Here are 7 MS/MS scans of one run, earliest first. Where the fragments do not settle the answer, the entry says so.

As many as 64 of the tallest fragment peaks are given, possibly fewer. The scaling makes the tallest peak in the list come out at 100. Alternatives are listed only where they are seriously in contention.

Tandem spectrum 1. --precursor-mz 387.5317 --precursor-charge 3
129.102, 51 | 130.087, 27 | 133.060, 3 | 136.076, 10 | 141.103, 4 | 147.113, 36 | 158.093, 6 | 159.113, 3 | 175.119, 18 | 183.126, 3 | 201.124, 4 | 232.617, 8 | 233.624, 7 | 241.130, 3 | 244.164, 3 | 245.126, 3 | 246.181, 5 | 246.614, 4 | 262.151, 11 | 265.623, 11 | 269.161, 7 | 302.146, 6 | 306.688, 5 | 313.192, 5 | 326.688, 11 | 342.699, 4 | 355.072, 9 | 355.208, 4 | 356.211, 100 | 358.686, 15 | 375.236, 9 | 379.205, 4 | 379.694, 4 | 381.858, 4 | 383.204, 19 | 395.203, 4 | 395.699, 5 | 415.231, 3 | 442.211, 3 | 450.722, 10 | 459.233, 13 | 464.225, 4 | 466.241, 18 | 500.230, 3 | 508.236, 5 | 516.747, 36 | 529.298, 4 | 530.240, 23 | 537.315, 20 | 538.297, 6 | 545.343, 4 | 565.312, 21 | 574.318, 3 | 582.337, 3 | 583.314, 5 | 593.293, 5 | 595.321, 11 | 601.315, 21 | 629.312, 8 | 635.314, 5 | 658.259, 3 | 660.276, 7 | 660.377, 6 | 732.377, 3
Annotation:
* 175.119 = y1
* 262.151 = y2
* 375.236 = y3
* 538.297 = y4
* 595.321 = y5
* 395.203 = y6^2+
* 459.233 = y7^2+
* 516.747 = y8^2+
* 158.093 = y1-NH3
* 245.126 = y2-NH3
* 450.722 = y7-NH3^2+
* 508.236 = y8-NH3^2+
* 381.858 = precursor-NH3^3+
* 136.076 = imm. Y
Matches:
#1 KDQH(+57.02)GYISR (confidence 70%)

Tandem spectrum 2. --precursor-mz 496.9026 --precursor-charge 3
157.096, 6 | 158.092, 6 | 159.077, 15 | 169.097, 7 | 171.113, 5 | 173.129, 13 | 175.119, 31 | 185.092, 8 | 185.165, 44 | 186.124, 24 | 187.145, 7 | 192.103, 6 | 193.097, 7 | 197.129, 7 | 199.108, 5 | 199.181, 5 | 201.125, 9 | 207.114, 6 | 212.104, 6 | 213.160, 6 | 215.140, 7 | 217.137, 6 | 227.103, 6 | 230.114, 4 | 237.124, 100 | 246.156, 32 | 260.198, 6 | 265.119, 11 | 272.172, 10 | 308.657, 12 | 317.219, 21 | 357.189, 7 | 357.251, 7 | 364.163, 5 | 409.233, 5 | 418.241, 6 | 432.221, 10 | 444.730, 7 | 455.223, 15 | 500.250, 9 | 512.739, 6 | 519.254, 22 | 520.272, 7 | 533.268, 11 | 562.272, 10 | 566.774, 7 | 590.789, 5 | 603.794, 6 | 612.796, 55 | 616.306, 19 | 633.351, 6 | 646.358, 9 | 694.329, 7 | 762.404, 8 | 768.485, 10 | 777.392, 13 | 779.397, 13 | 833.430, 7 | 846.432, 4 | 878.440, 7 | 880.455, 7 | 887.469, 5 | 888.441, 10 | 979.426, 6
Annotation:
* 175.119 = y1
* 246.156 = y2
* 432.221 = y4
* 519.254 = y5
* 616.306 = y6
* 308.657 = y6^2+
* 512.739 = y10^2+
* 562.272 = y11^2+
* 612.796 = y12^2+
* 694.329 = y13^2+
* 265.119 = b2
* 158.092 = y1-NH3
* 357.189 = y3-H2O
* 603.794 = y12-H2O^2+
* 237.124 = a2
* 157.096 = int SP-CO
* 159.077 = int AS
* 173.129 = int TV-CO
* 185.092 = int SP
* 201.125 = int TV
Matches:
#1 TYTVDIASPSGEAR with a sodium ion in place of a proton (+21.982 Da) (unlocalised) (confidence 90%)

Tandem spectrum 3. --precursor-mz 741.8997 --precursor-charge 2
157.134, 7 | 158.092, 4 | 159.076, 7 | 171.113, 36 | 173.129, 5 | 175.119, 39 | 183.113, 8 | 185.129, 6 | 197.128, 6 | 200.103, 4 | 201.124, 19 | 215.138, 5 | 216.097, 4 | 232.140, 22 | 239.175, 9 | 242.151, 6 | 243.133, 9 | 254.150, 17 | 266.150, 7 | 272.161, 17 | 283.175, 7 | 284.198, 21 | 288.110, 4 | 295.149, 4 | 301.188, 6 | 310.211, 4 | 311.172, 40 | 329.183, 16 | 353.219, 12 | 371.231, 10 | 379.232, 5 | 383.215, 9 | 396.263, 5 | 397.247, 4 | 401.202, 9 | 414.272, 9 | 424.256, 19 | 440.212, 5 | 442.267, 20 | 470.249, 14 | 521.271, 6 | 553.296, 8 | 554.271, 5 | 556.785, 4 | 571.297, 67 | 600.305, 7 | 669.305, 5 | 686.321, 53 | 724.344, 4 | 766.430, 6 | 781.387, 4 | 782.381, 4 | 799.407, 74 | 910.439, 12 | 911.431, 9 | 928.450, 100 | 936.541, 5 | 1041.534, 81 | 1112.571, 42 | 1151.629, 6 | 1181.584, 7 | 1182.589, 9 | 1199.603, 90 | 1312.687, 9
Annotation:
* 175.119 = y1
* 383.215 = y3
* 470.249 = y4
* 571.297 = y5
* 686.321 = y6
* 799.407 = y7
* 928.450 = y8
* 1041.534 = y9
* 521.271 = y9^2+
* 1112.571 = y10
* 556.785 = y10^2+
* 1199.603 = y11
* 600.305 = y11^2+
* 1312.687 = y12
* 171.113 = b2
* 284.198 = b3
* 371.231 = b4
* 442.267 = b5
* 158.092 = y1-NH3
* 295.149 = y2-NH3
* 554.271 = y5-NH3
* 782.381 = y7-NH3
* 910.439 = y8-H2O
* 911.431 = y8-NH3
* 1181.584 = y11-H2O
* 353.219 = b4-H2O
* 424.256 = b5-H2O
* 414.272 = a5
* 157.134 = int AL-CO
* 159.076 = int SA
* 173.129 = int IS-CO
* 183.113 = int IS-H2O
* 185.129 = int AL
* 201.124 = int IS
* 215.138 = int LQ(+0.98)-CO
* 243.133 = int LQ(+0.98)
* 254.150 = int ISA-H2O
* 272.161 = int ISA
* 401.202 = int SALQ(+0.98)
* 1182.589 = y11-H2O M+1
Matches:
#1 GLISALQ(+0.98)LDTSAHR (confidence 99%)

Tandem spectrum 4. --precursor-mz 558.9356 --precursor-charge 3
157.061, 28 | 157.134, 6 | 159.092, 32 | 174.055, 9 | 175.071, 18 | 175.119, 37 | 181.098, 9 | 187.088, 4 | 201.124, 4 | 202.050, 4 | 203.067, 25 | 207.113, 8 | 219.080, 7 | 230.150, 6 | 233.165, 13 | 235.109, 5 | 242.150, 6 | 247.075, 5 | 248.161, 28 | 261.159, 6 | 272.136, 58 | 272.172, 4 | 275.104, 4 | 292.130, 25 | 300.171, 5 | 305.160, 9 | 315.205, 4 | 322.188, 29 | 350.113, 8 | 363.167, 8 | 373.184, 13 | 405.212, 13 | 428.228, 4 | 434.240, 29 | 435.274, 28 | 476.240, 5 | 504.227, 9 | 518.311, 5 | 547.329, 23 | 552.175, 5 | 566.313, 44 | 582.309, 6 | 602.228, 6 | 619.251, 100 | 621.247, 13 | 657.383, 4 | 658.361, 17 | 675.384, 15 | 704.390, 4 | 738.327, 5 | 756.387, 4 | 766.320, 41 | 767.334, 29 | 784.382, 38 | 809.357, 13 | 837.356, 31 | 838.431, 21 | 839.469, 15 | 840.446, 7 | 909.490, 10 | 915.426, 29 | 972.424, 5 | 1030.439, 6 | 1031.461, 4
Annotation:
* 248.161 = y2
* 434.240 = y3
* 547.329 = y4
* 675.384 = y5
* 909.490 = y7
* 272.136 = b2
* 373.184 = b3
* 504.227 = b4
* 619.251 = b5
* 766.320 = b6
* 837.356 = b7
* 230.150 = y2-H2O
* 658.361 = y5-NH3
* 602.228 = b5-NH3
* 738.327 = a6
* 809.357 = a7
* 207.113 = int AY-CO
* 219.080 = int MD-CO
* 235.109 = int AY
* 242.150 = int QL
* 247.075 = int MD
* 292.130 = int YQ
* 300.171 = int LW
* 363.167 = int AYQ
* 405.212 = int YQL
* 428.228 = int QLW
* 159.092 = imm. W
Matches:
#1 RN(+0.98)TMDFAYQLWTK (confidence 90%)

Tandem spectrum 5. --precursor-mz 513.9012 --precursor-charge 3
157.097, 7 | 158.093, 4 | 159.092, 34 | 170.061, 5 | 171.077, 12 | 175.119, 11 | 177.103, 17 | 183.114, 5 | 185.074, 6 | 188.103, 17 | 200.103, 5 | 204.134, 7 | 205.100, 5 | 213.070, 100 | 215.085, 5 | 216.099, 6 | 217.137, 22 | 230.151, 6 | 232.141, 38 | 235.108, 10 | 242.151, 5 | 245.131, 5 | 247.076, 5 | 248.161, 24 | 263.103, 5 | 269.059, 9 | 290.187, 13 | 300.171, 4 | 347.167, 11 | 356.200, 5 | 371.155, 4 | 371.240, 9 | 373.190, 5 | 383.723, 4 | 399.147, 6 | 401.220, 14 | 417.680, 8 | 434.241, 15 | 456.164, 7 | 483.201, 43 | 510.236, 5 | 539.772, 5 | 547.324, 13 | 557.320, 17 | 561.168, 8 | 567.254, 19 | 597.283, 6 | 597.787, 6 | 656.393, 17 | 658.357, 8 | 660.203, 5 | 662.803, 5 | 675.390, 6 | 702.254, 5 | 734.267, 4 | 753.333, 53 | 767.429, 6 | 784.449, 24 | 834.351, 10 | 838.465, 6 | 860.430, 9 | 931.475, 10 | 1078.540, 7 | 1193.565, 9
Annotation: no assignments
Matches: no confident match

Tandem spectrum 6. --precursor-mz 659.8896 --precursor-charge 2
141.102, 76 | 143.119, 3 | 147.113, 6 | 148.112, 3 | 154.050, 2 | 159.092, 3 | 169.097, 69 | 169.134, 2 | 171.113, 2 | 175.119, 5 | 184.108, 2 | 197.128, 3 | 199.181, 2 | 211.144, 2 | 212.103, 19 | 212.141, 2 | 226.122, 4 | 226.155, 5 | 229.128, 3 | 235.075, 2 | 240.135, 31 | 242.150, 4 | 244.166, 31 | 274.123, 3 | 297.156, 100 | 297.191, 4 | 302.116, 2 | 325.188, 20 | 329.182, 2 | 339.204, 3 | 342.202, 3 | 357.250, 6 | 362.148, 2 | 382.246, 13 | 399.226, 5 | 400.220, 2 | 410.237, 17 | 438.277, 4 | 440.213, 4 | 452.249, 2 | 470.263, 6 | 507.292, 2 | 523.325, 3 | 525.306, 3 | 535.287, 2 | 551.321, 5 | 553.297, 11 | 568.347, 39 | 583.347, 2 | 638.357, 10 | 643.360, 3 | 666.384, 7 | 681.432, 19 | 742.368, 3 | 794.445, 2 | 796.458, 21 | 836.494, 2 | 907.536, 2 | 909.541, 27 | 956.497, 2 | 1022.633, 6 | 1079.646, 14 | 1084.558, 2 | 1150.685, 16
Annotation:
* 147.113 = y1
* 244.166 = y2
* 357.250 = y3
* 568.347 = y5
* 681.432 = y6
* 796.458 = y7
* 909.541 = y8
* 1022.633 = y9
* 1079.646 = y10
* 1150.685 = y11
* 169.097 = b2
* 240.135 = b3
* 297.156 = b4
* 410.237 = b5
* 523.325 = b6
* 638.357 = b7
* 226.155 = y2-H2O
* 551.321 = y5-NH3
* 141.102 = a2
* 212.141 = a3
* 382.246 = a5
* 143.119 = int GL-CO
* 171.113 = int GL
* 184.108 = int PN-CO
* 211.144 = int LP
* 212.103 = int PN
* 242.150 = int AGL
* 325.188 = int LPN
* 342.202 = int LLD
* 399.226 = int GLLD
* 440.213 = int DLPN
Matches:
#1 (+26.02)-AAAGLLDLPNLPK (confidence 90%)

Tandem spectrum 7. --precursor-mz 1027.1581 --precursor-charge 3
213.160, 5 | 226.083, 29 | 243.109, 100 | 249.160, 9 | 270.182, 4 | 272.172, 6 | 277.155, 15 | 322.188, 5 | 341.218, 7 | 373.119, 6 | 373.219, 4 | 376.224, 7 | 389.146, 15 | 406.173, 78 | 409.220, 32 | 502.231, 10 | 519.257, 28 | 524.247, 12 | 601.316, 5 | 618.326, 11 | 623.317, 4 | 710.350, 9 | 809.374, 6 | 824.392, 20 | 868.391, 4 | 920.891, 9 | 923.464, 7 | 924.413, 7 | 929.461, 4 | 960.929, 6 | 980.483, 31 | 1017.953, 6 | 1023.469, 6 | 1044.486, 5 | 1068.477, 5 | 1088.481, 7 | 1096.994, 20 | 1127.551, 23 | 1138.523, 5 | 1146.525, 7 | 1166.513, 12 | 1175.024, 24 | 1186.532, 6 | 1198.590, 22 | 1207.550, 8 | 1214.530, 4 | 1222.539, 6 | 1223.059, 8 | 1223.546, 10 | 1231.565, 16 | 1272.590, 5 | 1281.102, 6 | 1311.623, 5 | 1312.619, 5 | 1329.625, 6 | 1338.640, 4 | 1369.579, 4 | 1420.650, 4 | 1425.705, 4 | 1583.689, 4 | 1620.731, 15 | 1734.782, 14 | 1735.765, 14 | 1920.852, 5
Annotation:
* 322.188 = y2
* 409.220 = y3
* 524.247 = y4
* 623.317 = y5
* 710.350 = y6
* 824.392 = y7
* 923.464 = y8
* 980.483 = y9
* 1127.551 = y10
* 1198.590 = y11
* 1329.625 = y12
* 1620.731 = y15
* 1734.782 = y16
* 1920.852 = y17
* 960.929 = y17^2+
* 1017.953 = y18^2+
* 1068.477 = y19^2+
* 1096.994 = y20^2+
* 1146.525 = y21^2+
* 1175.024 = y22^2+
* 1231.565 = y23^2+
* 1281.102 = y24^2+
* 243.109 = b2
* 406.173 = b3
* 519.257 = b4
* 618.326 = b5
* 1311.623 = y12-H2O
* 1312.619 = y12-NH3
* 1088.481 = y20-NH3^2+
* 1166.513 = y22-NH3^2+
* 1223.059 = y23-NH3^2+
* 1272.590 = y24-NH3^2+
* 226.083 = b2-NH3
* 389.146 = b3-NH3
* 502.231 = b4-NH3
* 213.160 = int LV
* 249.160 = int YL-CO
* 270.182 = int VLG
* 277.155 = int YL
* 376.224 = int YLV
Matches:
#1 NQYLVLGVGTNWNGD(-18.01)HMAFGVNSVDSFR (confidence 85%)

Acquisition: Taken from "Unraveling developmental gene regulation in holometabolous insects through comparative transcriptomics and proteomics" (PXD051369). The sample was taken from Bombyx mori. Conditions of this sample: material: whole animal; time: egg, freshly laid (white); stage: egg. Proteins were digested with trypsin. Instrument: Orbitrap Exploris 480, HCD.